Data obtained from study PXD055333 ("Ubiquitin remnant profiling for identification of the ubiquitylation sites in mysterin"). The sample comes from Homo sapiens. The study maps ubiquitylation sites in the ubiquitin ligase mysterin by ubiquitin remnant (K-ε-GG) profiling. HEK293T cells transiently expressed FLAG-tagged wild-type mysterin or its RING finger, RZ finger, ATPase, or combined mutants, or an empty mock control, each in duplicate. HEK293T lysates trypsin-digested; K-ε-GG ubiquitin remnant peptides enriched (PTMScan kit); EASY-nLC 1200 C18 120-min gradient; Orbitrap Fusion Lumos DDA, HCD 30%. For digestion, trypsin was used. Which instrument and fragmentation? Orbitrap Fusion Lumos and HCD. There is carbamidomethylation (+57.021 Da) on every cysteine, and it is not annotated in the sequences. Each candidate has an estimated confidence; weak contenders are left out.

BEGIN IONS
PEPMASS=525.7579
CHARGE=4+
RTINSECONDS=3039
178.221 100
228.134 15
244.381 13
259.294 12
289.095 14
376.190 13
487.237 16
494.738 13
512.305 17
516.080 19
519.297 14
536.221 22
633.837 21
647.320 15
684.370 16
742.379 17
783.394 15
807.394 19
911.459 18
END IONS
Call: VCGAVMDTLK[GG]QHGAGAGGTR (high, 90%)
Modified residues: a diglycine remnant of ubiquitin on K10
Molecular formula: C84H142N30O29S2
Calculated monoisotopic mass: 2099.0000 Da
Error: +1.2 ppm
Backbone bonds with an ion: 5 of 19
Taxon: Homo sapiens
Order taken from the database: V1-V5, M6-D7, L9-K10, H12-R20
Assigned peaks: b(5) 487.237, y(12)^2+ 633.837, y(13)^2+ 684.370, y(9) 783.394, y(15)^2+ 807.394, y(10) 911.459